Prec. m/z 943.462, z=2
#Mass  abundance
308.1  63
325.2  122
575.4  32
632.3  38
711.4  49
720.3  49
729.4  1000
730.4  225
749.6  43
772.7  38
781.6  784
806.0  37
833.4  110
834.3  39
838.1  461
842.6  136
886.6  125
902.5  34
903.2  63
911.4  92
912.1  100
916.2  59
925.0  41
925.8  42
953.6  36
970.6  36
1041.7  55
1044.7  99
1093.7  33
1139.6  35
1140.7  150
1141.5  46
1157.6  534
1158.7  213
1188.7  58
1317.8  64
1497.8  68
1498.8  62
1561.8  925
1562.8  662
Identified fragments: [(575.4, "y(5)"), (632.3, "y(6)"), (729.4, "y(7)"), (842.6, "y(8)"), (970.6, "y(9)"), (1041.7, "y(10)"), (1188.7, "y(11)"), (1317.8, "y(12)"), (1561.8, "y(14)"), (781.6, "y(14)++"), (838.1, "y(15)++"), (886.6, "y(16)++"), (325.2, "b(3)"), (1044.7, "b(9)"), (1157.6, "b(10)"), (711.4, "y(7)-H2O"), (953.6, "y(9)-NH3"), (308.1, "b(3)-NH3"), (1139.6, "b(10)-H2O"), (1140.7, "b(10)-NH3"), (730.4, "y(7) 13C"), (1141.5, "b(10)-NH3 13C"), (1158.7, "b(10) 13C"), (1562.8, "y(14) 13C")]
Proposed sequence: NPIPFEM(ox)AQIPGPEMAK - 0.99
Intensity explained: 87% | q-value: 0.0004 | Order not fixed by the main ion series: P4-F5, P13-K17

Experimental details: Sample details: run type: fraction series; organism: Methanosaeta and Candidatus Velamenicoccus archaeovorus (enrichment culture); material: cells; medium: methanogenic medium with limonene as carbon source; fraction: gel slice 10. For digestion, trypsin was used. The instrument in this experiment was LTQ Orbitrap Velos; ions were fragmented by CID. Fragment m/z values are accurate only to about 0.5.